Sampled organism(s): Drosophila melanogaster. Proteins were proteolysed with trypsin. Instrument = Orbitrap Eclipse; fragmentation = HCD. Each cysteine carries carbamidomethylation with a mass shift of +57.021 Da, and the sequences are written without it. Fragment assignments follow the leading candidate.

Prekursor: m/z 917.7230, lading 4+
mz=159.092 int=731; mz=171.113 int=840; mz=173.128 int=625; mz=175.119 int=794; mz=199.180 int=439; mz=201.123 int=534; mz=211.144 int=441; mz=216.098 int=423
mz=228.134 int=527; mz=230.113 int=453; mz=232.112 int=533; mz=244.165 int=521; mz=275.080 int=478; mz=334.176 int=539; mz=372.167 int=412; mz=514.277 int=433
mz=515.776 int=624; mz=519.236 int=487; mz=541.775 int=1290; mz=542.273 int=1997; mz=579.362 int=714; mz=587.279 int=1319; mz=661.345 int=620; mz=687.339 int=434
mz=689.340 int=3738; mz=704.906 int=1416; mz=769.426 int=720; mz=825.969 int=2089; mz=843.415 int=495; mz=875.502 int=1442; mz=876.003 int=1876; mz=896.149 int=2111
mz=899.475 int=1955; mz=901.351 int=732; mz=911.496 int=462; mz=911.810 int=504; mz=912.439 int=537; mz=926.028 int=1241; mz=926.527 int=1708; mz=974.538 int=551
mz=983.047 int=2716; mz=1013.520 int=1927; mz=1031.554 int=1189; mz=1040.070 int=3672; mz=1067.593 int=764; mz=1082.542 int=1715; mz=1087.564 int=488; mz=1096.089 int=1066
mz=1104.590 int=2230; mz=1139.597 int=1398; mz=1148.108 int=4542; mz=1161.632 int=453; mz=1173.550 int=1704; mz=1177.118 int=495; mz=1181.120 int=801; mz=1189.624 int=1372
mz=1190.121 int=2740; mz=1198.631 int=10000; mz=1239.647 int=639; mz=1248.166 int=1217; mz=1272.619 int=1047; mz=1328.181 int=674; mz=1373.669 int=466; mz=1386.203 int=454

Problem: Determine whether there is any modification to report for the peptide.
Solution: The answer is no.

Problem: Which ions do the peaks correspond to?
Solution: [(1198.631, "y20^2"), (1148.108, "y19^2"), (689.340, "b6"), (1040.070, "y17^2"), (1190.121, "y20-NH3^2"), (983.047, "y16^2"), (1104.590, "y18^2"), (825.969, "y13^2"), (542.273, "b5"), (899.475, "b8"), (1013.520, "b9"), (876.003, "y14^2+i"), (926.527, "y15^2+i"), (1173.550, "b10"), (875.502, "y14^2"), (704.906, "y11^2"), (1139.597, "y19-NH3^2"), (1189.624, "y20-H2O^2"), (587.279, "b10^2"), (926.028, "y15^2"), (1248.166, "y21^2"), (1031.554, "y17-NH3^2"), (1096.089, "y18-NH3^2"), (1272.619, "b11"), (171.113, "b2"), (175.119, "y1"), (769.426, "y12^2"), (579.362, "y4"), (1328.181, "y22^2"), (1239.647, "y21-NH3^2"), (173.128, "int. VT-CO"), (661.345, "a6"), (974.538, "y16-NH3^2"), (334.176, "b3"), (201.123, "int. VT"), (228.134, "int. IN"), (519.236, "int. YAHF"), (275.080, "int. NC"), (1373.669, "b12"), (211.144, "int. PI"), (687.339, "b12^2"), (514.277, "a5"), (216.098, "int. NT"), (372.167, "int. YAH")]

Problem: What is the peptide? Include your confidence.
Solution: AVYAHFPINCVTSENNTVIEIRNFLGEKYIR
Conf.: almost certain, 99%

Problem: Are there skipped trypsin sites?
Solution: Yes: after R22 and K28 (2 in all).

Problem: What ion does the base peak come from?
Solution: Ion: y20^2. m/z: 1198.631. Corresponds to the last 20 residues (TSENNTVIEIRNFLGEKYIR), charge 2+.